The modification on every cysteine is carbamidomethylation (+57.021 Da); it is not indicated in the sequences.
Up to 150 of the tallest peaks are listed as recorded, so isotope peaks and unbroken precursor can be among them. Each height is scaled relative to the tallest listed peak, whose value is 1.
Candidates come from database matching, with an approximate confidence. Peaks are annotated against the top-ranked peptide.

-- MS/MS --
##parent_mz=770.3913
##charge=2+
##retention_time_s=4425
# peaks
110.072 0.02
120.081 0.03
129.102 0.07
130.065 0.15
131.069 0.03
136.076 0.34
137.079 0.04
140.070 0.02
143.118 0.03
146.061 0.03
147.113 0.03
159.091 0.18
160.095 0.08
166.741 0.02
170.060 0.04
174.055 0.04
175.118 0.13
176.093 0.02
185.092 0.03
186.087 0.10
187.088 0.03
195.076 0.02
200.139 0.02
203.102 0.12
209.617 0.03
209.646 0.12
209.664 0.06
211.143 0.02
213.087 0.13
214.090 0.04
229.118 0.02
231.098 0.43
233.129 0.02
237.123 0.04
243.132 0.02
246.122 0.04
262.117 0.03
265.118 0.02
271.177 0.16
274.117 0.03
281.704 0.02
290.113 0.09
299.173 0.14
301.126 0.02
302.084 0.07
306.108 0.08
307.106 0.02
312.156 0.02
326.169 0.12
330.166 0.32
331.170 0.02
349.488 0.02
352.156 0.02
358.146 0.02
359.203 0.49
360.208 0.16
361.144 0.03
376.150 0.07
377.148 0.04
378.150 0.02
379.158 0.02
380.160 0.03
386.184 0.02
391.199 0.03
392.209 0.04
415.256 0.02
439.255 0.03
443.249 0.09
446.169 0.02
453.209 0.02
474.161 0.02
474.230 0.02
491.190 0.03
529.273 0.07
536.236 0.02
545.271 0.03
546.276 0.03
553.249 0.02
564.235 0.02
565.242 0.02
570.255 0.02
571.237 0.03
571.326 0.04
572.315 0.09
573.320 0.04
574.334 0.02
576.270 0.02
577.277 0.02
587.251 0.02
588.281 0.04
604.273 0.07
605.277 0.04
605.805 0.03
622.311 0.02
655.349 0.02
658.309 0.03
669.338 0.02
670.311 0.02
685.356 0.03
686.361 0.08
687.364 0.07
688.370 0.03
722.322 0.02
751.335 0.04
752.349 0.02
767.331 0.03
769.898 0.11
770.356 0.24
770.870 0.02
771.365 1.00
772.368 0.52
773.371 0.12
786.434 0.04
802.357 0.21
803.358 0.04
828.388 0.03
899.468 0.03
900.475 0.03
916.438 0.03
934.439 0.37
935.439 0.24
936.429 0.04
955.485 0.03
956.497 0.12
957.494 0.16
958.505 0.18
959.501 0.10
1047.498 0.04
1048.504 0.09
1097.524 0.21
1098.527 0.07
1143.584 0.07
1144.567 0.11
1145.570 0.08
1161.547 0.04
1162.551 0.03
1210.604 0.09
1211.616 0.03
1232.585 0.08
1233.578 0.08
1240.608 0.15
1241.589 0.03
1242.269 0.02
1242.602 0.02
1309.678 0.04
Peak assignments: 147.113 = y1, 392.209 = y4, 529.273 = y5, 658.309 = y6, 1097.524 = y9, 1210.604 = y10, 605.805 = y10(2+), 1309.678 = y11, 655.349 = y11(2+), 231.098 = b2, 330.166 = b3, 443.249 = b4, 129.102 = y1-H2O, 916.438 = y8-H2O, 213.087 = b2-H2O, 312.156 = b3-H2O, 203.102 = a2, 415.256 = a4, 110.072 = immonium H, 136.076 = immonium Y, 137.079 = immonium Y M+1, 214.090 = b2-H2O M+1, 331.170 = b3 M+1, 1098.527 = y9 M+1, 1211.616 = y10 M+1
Proposed sequence: TEVLYYLEHGTSK
Confidence in the match: very high, 99%
PTMs: none
Intensity explained: 21%
Bonds covered: 7 of 12
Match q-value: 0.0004

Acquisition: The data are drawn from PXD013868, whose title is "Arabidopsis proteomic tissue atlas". Origin (species): Arabidopsis thaliana. Sample conditions: strain: Columbia-0; genotype: wild type. Proteins were subjected to digestion with trypsin. The spectra come from Q Exactive HF, and fragmentation was by HCD.